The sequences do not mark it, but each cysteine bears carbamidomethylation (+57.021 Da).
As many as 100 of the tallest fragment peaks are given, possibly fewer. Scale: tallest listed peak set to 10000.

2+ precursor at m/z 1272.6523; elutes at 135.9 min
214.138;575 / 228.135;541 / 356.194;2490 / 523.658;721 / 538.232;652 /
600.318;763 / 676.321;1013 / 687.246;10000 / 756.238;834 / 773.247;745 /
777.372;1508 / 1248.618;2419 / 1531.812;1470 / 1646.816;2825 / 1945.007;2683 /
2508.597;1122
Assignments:
676.321 y(6)
777.372 y(7) +T
1248.618 y(11)
1531.812 y(14) +GLI
1646.816 y(15) +D
1945.007 y(18) +GQI
228.135 b(2) +VQ
356.194 b(3) +Q
600.318 b(5) +MI
Candidates:
- VQQMIGQIDGLITQLETTQQDGK | probable, 90%
Error: -0.0 ppm
Explained intensity: 52%
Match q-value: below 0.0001
Protein match: Mitochondrial proton/calcium exchanger protein (Letm1, Q9Z2I0)
Protein positions: 611-633
Organism: Mus musculus
Neutral mass: 2543.290 Da

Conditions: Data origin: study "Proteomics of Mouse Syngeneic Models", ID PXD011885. The sample was taken from Mus musculus. The sample: strain: EMT6; tumor type: breast cancer; extract: membrane-enriched fraction. The protease here was trypsin. Spectra were recorded on Q Exactive using HCD fragmentation.